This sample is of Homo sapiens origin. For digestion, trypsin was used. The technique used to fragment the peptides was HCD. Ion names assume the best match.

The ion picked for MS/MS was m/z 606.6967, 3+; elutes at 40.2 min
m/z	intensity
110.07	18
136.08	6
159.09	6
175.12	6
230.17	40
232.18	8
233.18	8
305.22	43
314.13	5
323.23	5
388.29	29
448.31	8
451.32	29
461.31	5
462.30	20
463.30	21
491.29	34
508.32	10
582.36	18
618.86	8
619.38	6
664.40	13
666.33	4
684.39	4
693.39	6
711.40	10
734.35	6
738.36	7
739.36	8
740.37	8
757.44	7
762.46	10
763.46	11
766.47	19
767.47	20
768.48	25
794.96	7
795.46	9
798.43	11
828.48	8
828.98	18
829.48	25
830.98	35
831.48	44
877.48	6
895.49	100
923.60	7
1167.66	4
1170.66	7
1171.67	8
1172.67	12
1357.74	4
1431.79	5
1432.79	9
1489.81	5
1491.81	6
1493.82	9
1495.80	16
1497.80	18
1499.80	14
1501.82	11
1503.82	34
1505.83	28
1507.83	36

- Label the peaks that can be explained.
  - y1 +K[TMTpro], 451.32
- y2 +M, 582.36
- y3 +E, 711.40
- y4 +S, 798.43
- y5 +P, 895.49
- y6²⁺ +K[TMTpro], 664.40
- b1 +[TMTpro]-W, 491.29
- b2 +K[TMTpro], 923.60
- b2²⁺, 462.30
- b5²⁺ +PSE, 618.86
- b6²⁺ +M, 684.39
- y3-H2O, 693.39
- y5-H2O, 877.48
- a1, 463.30
- int PSE, 314.13
- immonium W, 159.09
- tag ion, 305.22

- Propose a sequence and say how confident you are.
  #1 [TMTpro]-WK[TMTpro]PSEMK[TMTpro]: 0.99

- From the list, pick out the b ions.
  b1, b2, b5 and b6.

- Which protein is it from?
  Ubiquitin carboxyl-terminal hydrolase 47 (USP47, Q96K76), residues 1232 to 1238.

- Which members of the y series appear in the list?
  y1, y2, y3, y4, y5 and y6.